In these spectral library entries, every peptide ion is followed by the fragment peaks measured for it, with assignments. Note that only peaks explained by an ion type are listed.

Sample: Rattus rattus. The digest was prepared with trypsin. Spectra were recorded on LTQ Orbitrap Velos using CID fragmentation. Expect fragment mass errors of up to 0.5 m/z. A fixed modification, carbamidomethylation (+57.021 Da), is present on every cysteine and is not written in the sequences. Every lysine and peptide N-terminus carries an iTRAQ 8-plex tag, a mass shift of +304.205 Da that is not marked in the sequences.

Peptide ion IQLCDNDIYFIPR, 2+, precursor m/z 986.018
[808.5, 100%] (y6)
[1163.6, 59%] (b7)
[1037.6, 54%] (y8)
[1536.7, 45%] (y12-17)
[1425.6, 44%] (y11)
[1312.7, 40%] (y10)
[934.5, 39%] (b5)
[546.3, 34%] (b2)
[1553.7, 32%] (y12)
[418.4, 28%] (b1)
[1152.6, 23%] (y9)
[1276.6, 19%] (b8)
[1535.8, 17%] (y12-18)
[695.5, 16%] (y5)
[659.4, 16%] (b3)
[1586.8, 15%] (b10)
[1699.8, 15%] (b11)
[1426.7, 14%] (y11 iso1)
[809.6, 13%] (y6 iso1)
[1554.7, 10%] (y12 iso1)
[1164.7, 10%] (b7 iso1)
[532.4, 10%] (y4)
[1038.6, 9%] (y8 iso1)
[385.4, 9%] (y3)
[1313.6, 9%] (y10 iso1)
[1537.8, 8%] (y12-17 iso1)
[1439.7, 8%] (b9)
[390.3, 6%] (a1)
[819.6, 5%] (b4)
[1153.7, 5%] (y9 iso1)
[923.7, 5%] (y7)
[1587.8, 5%] (b10 iso1)
[1277.6, 5%] (b8 iso1)
[1440.7, 5%] (b9 iso1)
[1146.6, 5%] (b7-17)
How sure: 0.99

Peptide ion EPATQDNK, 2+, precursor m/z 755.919
[1077.7, 100%] (y7)
[434.4, 70%] (b1)
[1078.6, 41%] (y7 iso1)
[565.4, 28%] (y2)
[946.6, 24%] (b6)
[1060.6, 10%] (b7)
[947.6, 10%] (b6 iso1)
[680.5, 9%] (y3)
[1059.7, 7%] (y7-18)
[451.5, 7%] (y1)
[909.6, 6%] (y5)
[435.3, 6%] (b1 iso1)
[831.5, 6%] (b5)
[703.6, 5%] (b4)
[602.4, 5%] (b3)
[566.5, 5%] (y2 iso1)
How sure: 0.98

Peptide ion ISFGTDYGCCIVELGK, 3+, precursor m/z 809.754
[508.4, 100%] (y2)
[904.2, 48%] (b13^2)
[839.8, 39%] (b12^2)
[750.6, 35%] (y4)
[621.4, 31%] (y3)
[418.4, 30%] (b1)
[849.7, 28%] (y5)
[451.4, 20%] (y1)
[960.8, 20%] (b14^2)
[509.4, 14%] (y2 iso1)
[989.2, 12%] (b15^2)
[1105.7, 11%] (y7-17)
[733.5, 11%] (b10^2 or y4-17)
[1578.6, 10%] (b11)
[1088.7, 10%] (b7)
[751.5, 10%] (y4 iso1)
[925.6, 8%] (b6)
[652.5, 8%] (b3)
[1579.7, 8%] (b11 iso1)
[850.7, 6%] (y5 iso1)
[573.3, 6%] (b8^2)
[622.5, 6%] (y3 iso1)
[1089.6, 5%] (b7 iso1)
[505.5, 5%] (b2)
[732.5, 5%] (y4-18)
[1145.7, 4%] (b8)
[1305.6, 4%] (b9)
[926.6, 4%] (b6 iso1)
[419.5, 3%] (b1 iso1)
[1070.6, 3%] (b7-18)
[452.4, 2%] (y1 iso1)
How sure: 0.99

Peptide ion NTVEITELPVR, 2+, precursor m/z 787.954
[484.3, 100%] (y4)
[956.6, 66%] (y8)
[1091.6, 60%] (b7)
[1156.7, 60%] (y10)
[748.4, 55%] (b4)
[827.6, 49%] (y7)
[419.3, 47%] (b1)
[1055.6, 39%] (y9)
[714.5, 33%] (y6)
[861.7, 26%] (b5)
[1204.6, 25%] (b8)
[371.2, 22%] (y3)
[1073.6, 20%] (b7-18)
[619.4, 18%] (b3)
[502.4, 17%] (b2-18)
[354.3, 14%] (y3-17)
[520.3, 13%] (b2)
[1157.6, 13%] (y10 iso1)
[601.4, 13%] (b3-18)
[957.6, 11%] (y8 iso1)
[1056.7, 11%] (y9 iso1)
[938.7, 9%] (y8-18)
[1092.6, 9%] (b7 iso1)
[944.6, 8%] (b6-18)
[828.5, 8%] (y7 iso1)
[485.3, 8%] (y4 iso1)
[591.4, 7%] (a3)
[731.4, 7%] (b4-17)
[962.6, 7%] (b6)
[1205.7, 6%] (b8 iso1)
[749.4, 6%] (b4 iso1)
[720.4, 6%] (a4)
[613.5, 6%] (y5)
[963.6, 6%] (b6 iso1)
[467.3, 6%] (y4-17)
[492.4, 6%] (a2)
[833.4, 5%] (a5)
How sure: 0.99

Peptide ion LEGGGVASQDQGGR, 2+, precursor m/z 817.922
[1218.6, 100%] (b10)
[1088.5, 97%] (y12)
[418.3, 78%] (b1)
[417.3, 67%] (y4)
[1217.6, 55%] (y13)
[1219.6, 54%] (b10 iso1)
[547.4, 43%] (b2)
[1089.6, 43%] (y12 iso1)
[718.4, 27%] (b5)
[400.3, 27%] (y4-17)
[1031.5, 22%] (y11)
[888.6, 22%] (b7)
[747.5, 20%] (y7)
[974.6, 16%] (y10)
[1200.6, 16%] (b10-18)
[399.3, 14%] (y4-18)
[661.5, 14%] (b4)
[1201.7, 12%] (b10-18 iso1)
[548.3, 12%] (b2 iso1)
[390.3, 12%] (a1)
[1032.7, 11%] (y11 iso1)
[519.3, 11%] (a2)
[604.4, 10%] (b3)
[748.4, 9%] (y7 iso1)
[419.3, 9%] (b1 iso1)
[289.3, 8%] (y3)
[975.7, 8%] (y10 iso1)
[700.3, 8%] (b5-18)
[789.5, 8%] (a6)
How sure: 0.99

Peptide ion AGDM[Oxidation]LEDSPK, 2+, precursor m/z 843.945
[635.3, 100%] (y3)
[548.3, 99%] (b3 or y2)
[451.4, 66%] (y1)
[376.4, 23%] (b1)
[636.3, 20%] (y3 iso1)
[750.3, 16%] (y4)
[1311.8, 15%] (y9)
[1312.8, 10%] (y9 iso1)
[452.4, 8%] (y1 iso1)
How sure: 0.99